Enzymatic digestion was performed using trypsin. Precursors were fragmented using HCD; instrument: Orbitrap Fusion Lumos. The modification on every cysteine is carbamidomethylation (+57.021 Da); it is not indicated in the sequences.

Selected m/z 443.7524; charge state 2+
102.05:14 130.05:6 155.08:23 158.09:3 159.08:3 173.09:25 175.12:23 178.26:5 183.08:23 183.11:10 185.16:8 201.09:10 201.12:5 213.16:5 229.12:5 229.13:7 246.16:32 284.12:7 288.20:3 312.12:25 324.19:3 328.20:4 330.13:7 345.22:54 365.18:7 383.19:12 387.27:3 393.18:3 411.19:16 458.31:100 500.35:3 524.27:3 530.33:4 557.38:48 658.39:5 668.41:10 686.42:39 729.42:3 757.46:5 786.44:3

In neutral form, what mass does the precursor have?
The m/z less the proton mass (1.00728), all multiplied by 2, is 885.490 Da.

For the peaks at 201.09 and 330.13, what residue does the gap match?
That is a gap of 129.04, so it matches glutamate (E) (residue mass 129.04).

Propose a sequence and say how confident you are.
{"EAEVLVAR": 0.99}

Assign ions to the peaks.
175.12 = y1, 246.16 = y2, 345.22 = y3, 458.31 = y4, 557.38 = y5, 686.42 = y6, 757.46 = y7, 201.09 = b2, 330.13 = b3, 158.09 = y1-NH3, 229.13 = y2-NH3, 328.20 = y3-NH3, 668.41 = y6-H2O, 183.08 = b2-H2O, 312.12 = b3-H2O, 411.19 = b4-H2O, 524.27 = b5-H2O, 102.05 = a1, 173.09 = a2, 185.16 = int(VL-CO), 201.12 = int(EV-CO), 213.16 = int(VL), 229.12 = int(EV)

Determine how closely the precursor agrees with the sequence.
Theory gives m/z 443.7533; the error is then -2.0 ppm.